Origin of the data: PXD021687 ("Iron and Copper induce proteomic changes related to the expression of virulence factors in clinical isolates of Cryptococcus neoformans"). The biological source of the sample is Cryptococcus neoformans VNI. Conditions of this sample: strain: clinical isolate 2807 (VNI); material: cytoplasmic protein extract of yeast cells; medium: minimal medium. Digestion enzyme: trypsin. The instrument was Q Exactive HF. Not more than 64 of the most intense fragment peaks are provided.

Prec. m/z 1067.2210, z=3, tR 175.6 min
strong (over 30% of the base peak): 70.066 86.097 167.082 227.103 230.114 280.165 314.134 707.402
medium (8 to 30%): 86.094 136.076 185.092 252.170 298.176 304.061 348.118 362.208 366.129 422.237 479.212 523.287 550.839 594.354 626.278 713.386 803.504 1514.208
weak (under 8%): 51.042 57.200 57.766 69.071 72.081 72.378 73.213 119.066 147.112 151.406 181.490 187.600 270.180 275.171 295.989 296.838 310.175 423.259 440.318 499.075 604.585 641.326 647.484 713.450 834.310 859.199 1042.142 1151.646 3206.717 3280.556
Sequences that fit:
#1 DSYLFGQYLSSDLPSIPESPSLPAIVLYK, probable, 90%
Modifications: none
Molecular formula: C150H227N31O46
Share of listed intensity explained: 65%
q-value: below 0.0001
From protein: Protein disulfide-isomerase (CNAG_06240, J9VW50)
Residues: 174-202
Taxon: Cryptococcus neoformans
Order taken from the database: D1-Y3, G6-I16, P17-E18, P20-L22, P23-V26
Identified fragments: Imm-P (70.066); Imm-V (72.081); Imm-L/I (86.097); Imm-Y (136.076); y1 (147.112); internal PS-H2O (167.082); internal PS (185.092); internal PE (227.103); internal LPS-H2O (280.165); internal LPS (298.176); y2 (310.175); internal PES (314.134); b3-H2O (348.118); b3 (366.129); y3 (423.259); b4 (479.212); y10++ (550.839); y11++ (594.354); b5 (626.278); y13++ (707.402); y7 (803.504)